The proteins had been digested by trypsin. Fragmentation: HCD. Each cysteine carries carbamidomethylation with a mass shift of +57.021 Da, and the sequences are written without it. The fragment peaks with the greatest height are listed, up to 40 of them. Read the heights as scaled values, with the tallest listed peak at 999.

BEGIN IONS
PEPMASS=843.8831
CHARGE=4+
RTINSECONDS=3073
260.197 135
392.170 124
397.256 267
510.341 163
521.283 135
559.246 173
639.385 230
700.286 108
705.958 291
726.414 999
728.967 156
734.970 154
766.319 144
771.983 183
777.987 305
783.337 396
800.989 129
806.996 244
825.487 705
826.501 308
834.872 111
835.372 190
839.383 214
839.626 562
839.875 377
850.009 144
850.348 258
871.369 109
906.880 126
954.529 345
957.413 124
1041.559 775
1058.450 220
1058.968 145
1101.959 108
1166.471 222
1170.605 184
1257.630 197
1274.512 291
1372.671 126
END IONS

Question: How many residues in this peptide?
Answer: Its length is 31 residues.

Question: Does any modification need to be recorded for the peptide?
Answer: No, none to report.

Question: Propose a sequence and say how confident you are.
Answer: NSKNDSHPSSDKEEGEATSDSESEVSEIHIK, 0.99

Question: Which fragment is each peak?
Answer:
y2 260.197
b7++ 392.170
y3 397.256
y4 510.341
y9++ 521.283
b5 559.246
y5 639.385
b20+++ 705.958
y6 726.414
b21+++ 734.970
b7-NH3 766.319
b22+++ 777.987
b7 783.337
b23+++ 806.996
y7 825.487
precursor-H2O++++ 839.383
precursor-NH3++++ 839.626
precursor-NH3++++ 13C 839.875
b24+++ 850.009
b24+++ 13C 850.348
b16++ 871.369
b17++ 906.880
y8 954.529
b18++ 957.413
y9 1041.559
b20++ 1058.450
b21++ 1101.959
b22++ 1166.471
y10 1170.605
y11 1257.630
b24++ 1274.512
y12 1372.671

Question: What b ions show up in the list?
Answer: b5, b7, b16, b17, b18, b20, b21, b22, b23 and b24.